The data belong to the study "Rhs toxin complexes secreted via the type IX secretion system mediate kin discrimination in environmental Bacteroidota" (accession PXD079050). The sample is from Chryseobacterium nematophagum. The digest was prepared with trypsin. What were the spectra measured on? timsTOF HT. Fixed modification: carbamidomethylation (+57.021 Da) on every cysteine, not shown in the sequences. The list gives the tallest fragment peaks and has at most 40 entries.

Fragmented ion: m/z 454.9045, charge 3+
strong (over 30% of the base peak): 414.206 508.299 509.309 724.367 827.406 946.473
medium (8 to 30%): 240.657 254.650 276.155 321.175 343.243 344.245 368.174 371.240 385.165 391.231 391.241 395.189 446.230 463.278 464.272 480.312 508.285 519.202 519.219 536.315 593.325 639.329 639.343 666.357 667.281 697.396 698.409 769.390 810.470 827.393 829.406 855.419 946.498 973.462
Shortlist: {"RLTHMMGFLEK": "secure, 99%"}
Molecular formula: C60H99N17O15S2; Precursor error: -2.3 ppm; Bond coverage: 6 of 10; Source protein: Beta-glucosidase (D1632_13005, A0A3M7L715); Residues: 113-123; Stretches of unproven order: R1-T3, F8-L9, E10-K11
Annotated peaks: y2+ +EK (276.155) | y4+ +FL (536.315) | y5+ +G (593.325) | y6+ +M (724.367) | y7+ +M (855.419) | b3+ +RLT (371.240) | b4+ +H (508.299) | b4++ (254.650) | b5+ +M (639.343) | b7+ +MG (827.406) | b7++ (414.206) | a3+ (343.243)